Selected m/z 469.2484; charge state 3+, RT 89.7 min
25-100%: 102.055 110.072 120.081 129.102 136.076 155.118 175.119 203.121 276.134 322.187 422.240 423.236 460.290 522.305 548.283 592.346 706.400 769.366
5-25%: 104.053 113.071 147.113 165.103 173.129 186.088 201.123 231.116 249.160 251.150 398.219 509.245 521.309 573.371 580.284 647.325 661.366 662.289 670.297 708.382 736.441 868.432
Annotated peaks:
147.11	y1 +K
422.24	y3 +FQ
521.31	y4 +V
592.35	y5 +A
186.09	b2 +AN
129.10	y1-H2O
102.06	immonium E
120.08	immonium F
Shortlist:
1. ANLSDAEIAVFQK (probable, 90%)
Molecular formula: C62H100N16O21 | Calculated monoisotopic mass: 1404.7249 Da | Precursor error: -1.1 ppm | Matched intensity: 24% | Cleavages seen: 5 of 12 | Protein: isocitrate lyase (NEMVEDRAFT_v1g179675, A7RM89) | Residues: 311-323 | Measured neutral mass: 1404.723 Da | Order not shown by the fragments: A1-N2, L3-I8, F11-Q12

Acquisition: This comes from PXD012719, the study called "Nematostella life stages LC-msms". Source species: Nematostella vectensis. Digestion enzyme: trypsin. The mass spectrometer used was Q Exactive, with HCD as the fragmentation method.